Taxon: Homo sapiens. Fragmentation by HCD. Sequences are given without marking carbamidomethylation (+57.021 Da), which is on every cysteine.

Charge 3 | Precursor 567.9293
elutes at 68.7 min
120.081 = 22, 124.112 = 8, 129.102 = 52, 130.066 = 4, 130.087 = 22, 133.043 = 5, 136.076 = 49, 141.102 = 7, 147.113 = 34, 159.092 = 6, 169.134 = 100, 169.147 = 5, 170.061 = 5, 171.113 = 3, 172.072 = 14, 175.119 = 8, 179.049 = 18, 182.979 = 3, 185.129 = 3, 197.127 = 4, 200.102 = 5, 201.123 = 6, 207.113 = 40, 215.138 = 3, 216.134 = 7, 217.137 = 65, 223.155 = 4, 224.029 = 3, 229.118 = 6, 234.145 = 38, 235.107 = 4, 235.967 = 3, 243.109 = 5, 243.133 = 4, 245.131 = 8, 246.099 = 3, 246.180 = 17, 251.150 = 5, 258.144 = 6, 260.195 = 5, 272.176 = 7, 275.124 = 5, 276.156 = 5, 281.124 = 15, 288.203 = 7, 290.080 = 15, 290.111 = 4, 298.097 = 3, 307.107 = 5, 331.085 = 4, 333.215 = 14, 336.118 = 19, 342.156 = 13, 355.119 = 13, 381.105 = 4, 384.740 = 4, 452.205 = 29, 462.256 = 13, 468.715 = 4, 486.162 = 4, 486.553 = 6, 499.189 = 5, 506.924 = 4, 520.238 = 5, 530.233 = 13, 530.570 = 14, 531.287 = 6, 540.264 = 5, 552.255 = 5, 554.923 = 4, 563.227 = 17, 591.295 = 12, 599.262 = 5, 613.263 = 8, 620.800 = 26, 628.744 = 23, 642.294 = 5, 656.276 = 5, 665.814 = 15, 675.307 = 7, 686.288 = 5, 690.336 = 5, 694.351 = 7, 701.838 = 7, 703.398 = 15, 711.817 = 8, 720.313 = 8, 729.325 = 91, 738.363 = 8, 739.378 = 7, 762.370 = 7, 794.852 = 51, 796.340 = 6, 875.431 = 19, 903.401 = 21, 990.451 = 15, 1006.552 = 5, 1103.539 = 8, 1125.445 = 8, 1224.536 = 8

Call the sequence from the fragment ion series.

For the precursor at m/z 567.9293 in charge state 3+, the neutral mass is 1700.766 Da.

y-ion series, C-terminus onward, starting at 19.018 (water plus a proton):
y1 147.113: +128.095 = K
y2 234.145: +87.032 = S
y3 333.215: +99.070 = V
y4 462.256: +129.041 = E
y5 591.295: +129.039 = E
y6 738.363: +147.068 = F
y7 875.431: +137.068 = H
y8 990.451: +115.020 = D
y9 1103.539: +113.088 = L/I
Last y ion to MH+: 598.23 = unidentified residues

What the steps support is <598.23>LDHFEEVSK; they leave the rest open. L is written for L/I.

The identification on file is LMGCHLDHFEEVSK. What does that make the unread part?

Gap 598.23 -> LMGC(+57.02)H (598.236)
Calculated mass 1700.765 Da; observed 1700.766 Da.

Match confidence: very strong, 99%
Explained peaks: y1 = 147.113, y2 = 234.145, y3 = 333.215, y4 = 462.256, y5 = 591.295, y6 = 738.363, y7 = 875.431, y8 = 990.451, y9 = 1103.539, y10++ = 620.800, y12++ = 729.325, y12+++ = 486.553, y13++ = 794.852, y13+++ = 530.233, b2 = 245.131, y1-H2O = 129.102, y1-NH3 = 130.087, y2-H2O = 216.134, y12-H2O++ = 720.313, a2 = 217.137, int(GCH) = 355.119, int(MGCH) = 486.162, F immonium = 120.081, C(cam) immonium = 133.043, y13+++ iso1 = 530.570